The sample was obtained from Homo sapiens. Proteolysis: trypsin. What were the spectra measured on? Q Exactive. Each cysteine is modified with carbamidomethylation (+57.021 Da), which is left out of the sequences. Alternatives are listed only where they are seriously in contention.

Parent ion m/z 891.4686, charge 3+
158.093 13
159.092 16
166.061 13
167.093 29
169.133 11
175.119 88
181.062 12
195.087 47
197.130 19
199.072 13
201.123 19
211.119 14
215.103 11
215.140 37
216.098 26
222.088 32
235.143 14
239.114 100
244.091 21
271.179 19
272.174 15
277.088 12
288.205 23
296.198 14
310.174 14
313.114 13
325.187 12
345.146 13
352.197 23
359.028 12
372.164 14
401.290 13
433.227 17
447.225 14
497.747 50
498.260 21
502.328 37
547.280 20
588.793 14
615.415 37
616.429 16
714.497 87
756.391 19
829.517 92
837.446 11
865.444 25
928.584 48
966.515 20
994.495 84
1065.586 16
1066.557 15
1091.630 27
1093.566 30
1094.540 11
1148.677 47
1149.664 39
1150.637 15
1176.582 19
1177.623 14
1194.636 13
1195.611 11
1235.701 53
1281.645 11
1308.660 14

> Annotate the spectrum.
175.119: y1
288.205: y2
401.290: y3
502.328: y4
615.415: y5
714.497: y6
829.517: y7
928.584: y8
1091.630: y9
1148.677: y10
1235.701: y11
239.114: b2
352.197: b3
865.444: b7
433.227: b7++
994.495: b8
497.747: b8++
1093.566: b9
547.280: b9++
1308.660: b11
158.093: y1-NH3
271.179: y2-NH3
1176.582: b10-H2O
588.793: b10-H2O++
211.119: a2
197.130: internal-LT-H2O
201.123: internal-VT
215.103: internal-VD
215.140: internal-LT
216.098: internal-TN
244.091: internal-NE

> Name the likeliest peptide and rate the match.
THLDRLEEVTNESGYVDVLTLLR
Assignment confidence: confident

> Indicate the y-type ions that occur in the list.
y1, y2, y3, y4, y5, y6, y7, y8, y9, y10 and y11.

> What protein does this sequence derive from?
Aromatase (CYP19A1, P11511), residues 170 to 192.

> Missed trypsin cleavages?
The number of missed sites is 1: after R5.